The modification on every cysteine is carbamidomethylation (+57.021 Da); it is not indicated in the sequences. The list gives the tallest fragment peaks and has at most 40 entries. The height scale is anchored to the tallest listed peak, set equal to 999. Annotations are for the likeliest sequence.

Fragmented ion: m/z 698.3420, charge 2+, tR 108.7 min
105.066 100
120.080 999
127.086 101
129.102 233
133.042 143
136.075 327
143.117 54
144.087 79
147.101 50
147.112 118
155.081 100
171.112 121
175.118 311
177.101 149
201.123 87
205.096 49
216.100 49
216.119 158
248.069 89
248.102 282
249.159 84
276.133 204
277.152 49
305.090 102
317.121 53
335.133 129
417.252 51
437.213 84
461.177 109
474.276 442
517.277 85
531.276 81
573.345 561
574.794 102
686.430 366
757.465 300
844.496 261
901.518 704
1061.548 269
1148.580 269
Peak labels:
ion	m/z
Imm-F	120.080
y10	901.518
y6	573.345
y5	474.276
y7	686.430
y1	175.118
y8	757.465
b2	248.102
y12	1148.580
y11	1061.548
y9	844.496
Imm-C(cam)	133.042
b3	335.133
SCG internal	305.090
y12^2	574.794
SC internal	248.069
y11^2	531.276
b3-H2O	317.121
y4	417.252
Peptide candidates:
1) (carb)-GFSCGSAIVGGGKR: likely, 80%
Precursor neutral mass: 1394.669 Da

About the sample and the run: Species listed for the study: Mycobacterium tuberculosis and Homo sapiens. The proteins had been digested by trypsin. Tandem mass spectra were obtained on Q Exactive by means of HCD fragmentation.